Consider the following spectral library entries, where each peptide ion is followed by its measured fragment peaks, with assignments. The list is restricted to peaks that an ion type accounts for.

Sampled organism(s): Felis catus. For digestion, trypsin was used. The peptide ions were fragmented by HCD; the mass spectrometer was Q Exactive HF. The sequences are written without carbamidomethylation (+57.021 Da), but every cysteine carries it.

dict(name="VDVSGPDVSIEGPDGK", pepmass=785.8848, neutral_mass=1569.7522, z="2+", ms2=[
    (129.103, 79, "y(1)-H2O"),
    (147.113, 28, "y(1)"),
    (187.107, 62, "a(2)"),
    (204.134, 39, "y(2)"),
    (215.103, 90, "b(2)"),
    (242.113, 25, "internal SGP"),
    (270.108, 24, "internal GPD"),
    (416.215, 34, "y(4)"),
    (473.235, 100, "y(5)"),
    (584.267, 24, "y(6)-H2O"),
    (602.279, 52, "y(6)"),
    (802.393, 71, "y(8)"),
    (901.458, 23, "y(9)"),
    (1113.542, 34, "y(11)"),
    (1170.566, 34, "y(12)"),
    (1257.603, 31, "y(13)")
])
Conf.: 0.99

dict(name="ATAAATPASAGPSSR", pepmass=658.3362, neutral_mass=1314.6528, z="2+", ms2=[
    (143.082, 4, "internal AA"),
    (155.082, 20, "b(2)-H2O"),
    (169.098, 5, "internal PA"),
    (173.092, 18, "b(2)"),
    (175.119, 5, "y(1)"),
    (199.109, 5, "internal TP"),
    (214.118, 5, "internal AAA"),
    (226.118, 36, "b(3)-H2O"),
    (244.130, 20, "b(3)"),
    (297.157, 6, "b(4)-H2O"),
    (315.167, 23, "b(4)"),
    (368.195, 5, "b(5)-H2O"),
    (732.360, 5, "y(8)"),
    (829.415, 100, "y(9)"),
    (930.480, 14, "y(10)"),
    (983.485, 5, "y(11)-H2O"),
    (1001.492, 19, "y(11)")
])
Conf.: 0.99